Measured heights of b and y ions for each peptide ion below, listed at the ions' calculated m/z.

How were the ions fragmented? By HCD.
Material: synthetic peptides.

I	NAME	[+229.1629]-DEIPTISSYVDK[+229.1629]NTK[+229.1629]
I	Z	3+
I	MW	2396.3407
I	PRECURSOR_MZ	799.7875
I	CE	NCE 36
          mz       I(rel)        label
    345.1971           27           b1
    376.2757           16           y1
    474.2397          100           b2
    474.8158           81        y4 2+
    477.3234           11           y2
    532.3292           10        y5 2+
    581.8635            8        y6 2+
    587.3238           90           b3
    591.3663           15           y3
    663.3951            6        y7 2+
    684.3766            4           b4
    706.9111            7        y8 2+
    750.4271           15        y9 2+
    785.4243           23           b5
    806.9692            7       y10 2+
    857.4930            5       y11 2+
    898.5083           11           b6
    903.9981            5       b12 2+
    906.0194           81       y12 2+
    948.6243           10           y4
    961.0196            5       b13 2+
    962.5614           11       y13 2+
    985.5403            5           b7
   1011.5434            2       b14 2+
   1027.0828            6       y14 2+
   1063.6511           12           y5
   1072.5724            4           b8
   1162.7196            7           y6
   1235.6357            3           b9
   1325.7830            4           y7
   1334.7041            4          b10
   1412.8149            4           y8
   1449.7311           11          b11
   1499.8469            7           y9
   1612.9310            1          y10
   1713.9788            1          y11
   1811.0315            3          y12

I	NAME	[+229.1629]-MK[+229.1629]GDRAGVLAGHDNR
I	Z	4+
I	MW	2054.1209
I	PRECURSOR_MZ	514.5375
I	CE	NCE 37
          mz       I(rel)        label
    175.1190           21           y1
    271.1275            5        y4 2+
    289.1619           88           y2
    299.6382            5        y5 2+
    335.1568            3        y6 2+
    349.5442            4        b5 3+
    391.6988            3        y7 2+
    404.1888            5           y3
    445.7621            8        b4 2+
    462.9479            4        b9 3+
    486.6270            6       b10 3+
    505.6341            4       b11 3+
    551.3204           10       b12 3+
    583.3129            4       y11 2+
    589.6627          100       b13 3+
    598.2692           10           y5
    627.6770           12       b14 3+
    637.3762            4        b8 2+
    669.3063           10           y6
    693.9182            6        b9 2+
    729.4368            8       b10 2+
    757.9475           22       b11 2+
    782.3904            5           y7
    938.4802            3           y9

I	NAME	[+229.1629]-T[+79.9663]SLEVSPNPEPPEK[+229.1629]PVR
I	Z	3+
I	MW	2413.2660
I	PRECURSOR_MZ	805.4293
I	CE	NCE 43
          mz       I(rel)        label
    175.1190           53           y1
    364.7527           17        y4 2+
    371.2401           36           y3
    411.1842           21           b1
    477.8003           28        y6 2+
    498.2162            9           b2
    526.3267           81        y7 2+
    611.3003           25           b3
    639.3744            8        y9 2+
    728.4980           34           y4
    740.3429           54           b4
    839.4113           11           b5
    857.5406            6           y5
    926.4434            2           b6
    954.5934           27           y6
   1051.6461          100           y7
   1137.5391            4           b8
   1180.6887            4           y8
   1277.7415           18           y9
   1488.8372            4          y11

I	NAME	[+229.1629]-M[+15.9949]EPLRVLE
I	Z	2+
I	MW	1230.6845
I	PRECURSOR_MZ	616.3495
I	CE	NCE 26
          mz       I(rel)        label
    148.0604            8           y1
    261.1445           19           y2
    360.2129            4           y3
    377.2056           14           b1
    436.7467           39        b5 2+
    486.2809           29        b6 2+
    506.2482           45           b2
    516.3140            3           y4
    542.8229          100        b7 2+
    603.3010            2           b3
    716.3850            6           b4
    726.4509           56           y6
    855.4935           26           y7
    971.5546            1           b6

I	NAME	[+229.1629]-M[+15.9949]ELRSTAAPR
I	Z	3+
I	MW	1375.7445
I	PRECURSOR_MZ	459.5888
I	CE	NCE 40
          mz       I(rel)        label
    175.1190           56           y1
    272.1717           29           y2
    343.2088           25           y3
    377.2056            6           b1
    379.7170            7        y7 2+
    414.2459           87           y4
    436.2591          100        y8 2+
    482.2602            3        b6 2+
    500.7803           27        y9 2+
    506.2482           12           b2
    515.2936           38           y5
    517.7787            4        b7 2+
    553.2973            3        b8 2+
    602.3256           68           y6
    619.3323            2           b3

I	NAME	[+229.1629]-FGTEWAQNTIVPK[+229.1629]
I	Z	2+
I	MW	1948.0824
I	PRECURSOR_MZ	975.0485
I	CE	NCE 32
          mz       I(rel)        label
    376.2757           18           y1
    377.2386            5           b1
    434.2601            3           b2
    473.3285          100           y2
    535.3077            4           b3
    572.3969           16           y3
    664.3503           17           b4
    685.4810            3           y4
    786.5287            3           y5
    850.4297           11           b5
    900.5716            3           y6
    921.4668           12           b6
   1028.6301            2           y7
   1049.5254            9           b7
   1099.6672            3           y8
   1163.5682            5           b8
   1264.6160           10           b9
   1285.7466            2           y9
   1377.7001           11          b10
   1476.7684           15          b11
   1573.8212            2          b12

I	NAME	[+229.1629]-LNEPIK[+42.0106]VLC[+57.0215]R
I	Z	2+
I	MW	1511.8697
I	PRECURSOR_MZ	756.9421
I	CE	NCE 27
          mz       I(rel)        label
    175.1190           45           y1
    335.1496            9           y2
    343.2543           74           b1
    448.2337           10           y3
    457.2972           35           b2
    483.7947           23        b6 2+
    533.3289            9        b7 2+
    586.3398          100           b3
    717.4076            8           y5
    796.4766           26           b5
    927.5444           51           y7
    966.5822           22           b6
   1056.5870           10           y8
   1065.6505           20           b7
   1170.6300           25           y9
   1178.7346           11           b8

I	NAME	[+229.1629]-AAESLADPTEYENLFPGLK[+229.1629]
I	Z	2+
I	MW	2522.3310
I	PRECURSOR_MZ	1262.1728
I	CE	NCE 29
          mz       I(rel)        label
    301.2073            5           b1
    372.2444            6           b2
    376.2757           16           y1
    489.3598            3           y2
    501.2870           12           b3
    546.3813            2           y3
    588.3190           10           b4
    643.4340           93           y4
    701.4031           15           b5
    772.4402           19           b6
    790.5024           21           y5
    887.4672          100           b7
    903.5865            5           y6
    984.5200            2           b8
   1017.6295            7           y7
   1085.5676            3           b9
   1146.6720            4           y8
   1214.6102            9          b10
   1309.7354            6           y9
   1377.6736            4          b11
   1438.7780            2          y10
   1506.7162            5          b12
   1620.7590            5          b13
   1636.8784           32          y12
   1733.8431            8          b14
   1751.9053            6          y13
   1822.9425            3          y14
   1880.9115           12          b15

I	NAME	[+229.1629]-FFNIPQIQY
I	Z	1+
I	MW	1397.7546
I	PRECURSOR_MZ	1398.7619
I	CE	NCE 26
          mz       I(rel)        label
    377.2386            2           b1
    423.2238            1           y3
    524.3070            4           b2
    638.3500           29           b3
    648.3351           18           y5
    751.4340          100           b4
    761.4192            3           y6
    848.4868            2           b5
    976.5453           15           b6
   1089.6294           25           b7
   1217.6880           17           b8

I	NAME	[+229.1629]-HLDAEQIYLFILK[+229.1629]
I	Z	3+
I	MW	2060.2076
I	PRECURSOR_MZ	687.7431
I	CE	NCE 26
          mz       I(rel)        label
    375.2598            4        y4 2+
    376.2757           54           y1
    398.2136            3        b5 2+
    462.2429           75        b6 2+
    489.3598           74           y2
    518.7849           97        b7 2+
    595.3401            1           b3
    600.3165          100        b8 2+
    602.4438           38           y3
    656.8586           67        b9 2+
    666.3773            2           b4
    730.3928           23       b10 2+
    749.5123           45           y4
    786.9348            4       b11 2+
    795.4199            4           b5
    862.5963           14           y5
    923.4784           11           b6
   1025.6597            8           y6
   1036.5625           11           b7
   1138.7438            1           y7
   1199.6259            6           b8
   1312.7098            4           b9

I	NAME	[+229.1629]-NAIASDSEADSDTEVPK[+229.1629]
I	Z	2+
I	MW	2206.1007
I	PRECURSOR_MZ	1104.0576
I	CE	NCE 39
          mz       I(rel)        label
    344.2131           20           b1
    376.2757           11           y1
    415.2502           36           b2
    473.3285          100           y2
    528.3343           29           b3
    572.3969           10           y3
    599.3714           16           b4
    686.4034            5           b5
    701.4395            2           y4
    801.4304           17           b6
    802.4872            8           y5
    888.4624            4           b7
   1004.5461            4           y7
   1017.5050            7           b8
   1088.5421            3           b9
   1119.5731            1           y8
   1203.5691            7          b10
   1405.6281            4          b12
   1608.7438            1          y13
   1635.7183            3          b14
   1734.7867            1          b15